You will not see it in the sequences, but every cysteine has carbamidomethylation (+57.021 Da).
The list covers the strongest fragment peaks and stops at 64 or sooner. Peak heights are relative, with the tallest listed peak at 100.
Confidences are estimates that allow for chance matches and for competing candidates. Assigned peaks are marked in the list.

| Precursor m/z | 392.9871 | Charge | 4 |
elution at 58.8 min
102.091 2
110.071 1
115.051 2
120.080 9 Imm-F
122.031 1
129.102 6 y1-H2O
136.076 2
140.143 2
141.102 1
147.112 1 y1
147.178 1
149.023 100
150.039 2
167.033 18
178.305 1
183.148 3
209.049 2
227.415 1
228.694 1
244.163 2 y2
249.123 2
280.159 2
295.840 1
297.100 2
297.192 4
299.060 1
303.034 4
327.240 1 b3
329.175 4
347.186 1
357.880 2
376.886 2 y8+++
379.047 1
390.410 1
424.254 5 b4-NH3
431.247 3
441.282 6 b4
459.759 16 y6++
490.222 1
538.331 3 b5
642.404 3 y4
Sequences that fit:
#1 KVVNPLFEK(gg)RPK	0.95
Mods: a diglycine remnant of ubiquitin on K9; Formula: C72H121N21O18; Precursor error: -0.4 ppm; Intensity explained: 24%; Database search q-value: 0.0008; Species: Homo sapiens; Precursor neutral mass: 1567.919 Da

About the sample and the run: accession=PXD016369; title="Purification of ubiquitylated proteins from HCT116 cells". The sample was prepared from Homo sapiens. Sample details: strain: HCT116; material: cells; health: colon carcinoma; treatment: untreated; dose: 0 M; time: 0 min; extract: di-Gly peptide enrichment of TUBE-captured ubiquitylated proteins. Digestion: trypsin. Mass spectrometer: Q Exactive.